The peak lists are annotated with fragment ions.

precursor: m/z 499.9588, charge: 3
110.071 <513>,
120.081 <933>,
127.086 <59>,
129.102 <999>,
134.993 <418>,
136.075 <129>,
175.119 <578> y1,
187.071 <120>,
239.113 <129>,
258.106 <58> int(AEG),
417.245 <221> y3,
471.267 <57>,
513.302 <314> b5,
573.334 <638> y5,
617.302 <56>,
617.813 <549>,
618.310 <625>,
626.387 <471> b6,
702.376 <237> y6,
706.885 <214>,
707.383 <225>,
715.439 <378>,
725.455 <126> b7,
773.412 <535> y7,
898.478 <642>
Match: KAVDVLVAEGVLER
Reliability: 99%
Next best: -
Chemical formula: C66H116N18O21 | Calculated monoisotopic mass: 1496.8562 Da | Matched intensity: 34% | Bond coverage: 7 of 13 | From protein: Transcriptional regulator, GntR family (PP_1697, Q88M77) | Neutral mass: 1496.855 Da

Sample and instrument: The biological source of the sample is Pseudomonas putida KT2440. Recorded for this sample: strain: PaW85 (KT2440 isogenic); material: whole cells; genotype: wild type; medium: M9 glucose + casamino acids; time: mid-log phase. The proteins were cleaved with trypsin. Instrument: LTQ Orbitrap XL.